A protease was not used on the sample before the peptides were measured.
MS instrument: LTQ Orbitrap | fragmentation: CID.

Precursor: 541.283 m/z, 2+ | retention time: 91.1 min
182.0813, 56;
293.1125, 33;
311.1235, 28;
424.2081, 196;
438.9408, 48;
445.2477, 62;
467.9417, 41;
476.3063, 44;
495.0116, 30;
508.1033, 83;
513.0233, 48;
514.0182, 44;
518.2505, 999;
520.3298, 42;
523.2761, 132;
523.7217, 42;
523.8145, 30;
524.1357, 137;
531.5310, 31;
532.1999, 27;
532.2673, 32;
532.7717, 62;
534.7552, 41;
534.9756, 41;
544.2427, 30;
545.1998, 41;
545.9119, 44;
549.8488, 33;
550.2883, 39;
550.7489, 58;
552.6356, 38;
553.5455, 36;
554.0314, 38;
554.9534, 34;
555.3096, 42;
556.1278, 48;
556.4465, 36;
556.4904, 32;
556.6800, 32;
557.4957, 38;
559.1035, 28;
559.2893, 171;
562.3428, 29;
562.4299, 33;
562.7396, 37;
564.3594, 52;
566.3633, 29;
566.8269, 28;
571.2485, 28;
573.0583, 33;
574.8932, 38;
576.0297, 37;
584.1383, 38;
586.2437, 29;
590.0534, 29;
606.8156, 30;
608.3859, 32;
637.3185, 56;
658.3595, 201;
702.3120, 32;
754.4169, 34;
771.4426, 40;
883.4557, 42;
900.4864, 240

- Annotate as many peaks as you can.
  182.0813: y1 | 293.1125: y2-H2O | 311.1235: y2 | 424.2081: y3 | 445.2477: b4 | 523.2761: y4 | 532.7717: parent-NH3(2+) | 559.2893: b5 | 637.3185: y5 | 658.3595: b6 | 754.4169: b7-NH3 | 771.4426: b7 | 883.4557: b8-NH3 | 900.4864: b8

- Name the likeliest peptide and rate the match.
  SMILNVLEY
Estimated confidence: high
Next best: none in contention

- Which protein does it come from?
  Proteasome inhibitor PI31 subunit (PSMF1, Q92530), residues 88 to 96.

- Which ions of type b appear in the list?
  b4, b5, b6, b7 and b8.